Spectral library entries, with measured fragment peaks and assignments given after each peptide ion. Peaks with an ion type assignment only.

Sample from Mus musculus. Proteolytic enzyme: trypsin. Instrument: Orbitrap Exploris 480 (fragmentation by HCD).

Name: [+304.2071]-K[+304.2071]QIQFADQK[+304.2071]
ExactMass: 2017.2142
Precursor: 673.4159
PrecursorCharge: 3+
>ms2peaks
(305.216, 78%) (intact tag);(369.264, 23%) (b1²⁺);(433.295, 63%) (b2²⁺);(451.324, 84%) (y1);(489.837, 42%) (b3²⁺);(553.867, 84%) (b4²⁺);(562.356, 27%) (y2-NH3);(579.383, 100%) (y2);
(627.402, 43%) (b5²⁺);(694.411, 61%) (y3);(720.433, 46%) (b7²⁺);(765.448, 61%) (y4);(865.582, 29%) (b2);(912.518, 50%) (y5);(1040.579, 34%) (y6);(1106.728, 19%) (b4);
(1153.666, 21%) (y7);(1281.726, 27%) (y8)
END
Assignment confidence: 99%

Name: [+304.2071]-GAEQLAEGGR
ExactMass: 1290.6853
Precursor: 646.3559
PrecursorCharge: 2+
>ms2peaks
(158.094, 36%) (y1-NH3);(175.120, 100%) (y1);(272.138, 22%) (y3-NH3);(289.164, 93%) (y3);(305.217, 25%) (intact tag);(362.239, 17%) (b1);(433.276, 17%) (b2);(562.323, 20%) (b3);
(602.331, 19%) (y6);(637.351, 20%) (prec-H2O²⁺);(690.381, 43%) (b4);(713.365, 15%) (y7-NH3);(730.392, 42%) (y7);(803.467, 21%) (b5);(874.506, 20%) (b6);(1003.548, 17%) (b7)
END
Assignment confidence: 99%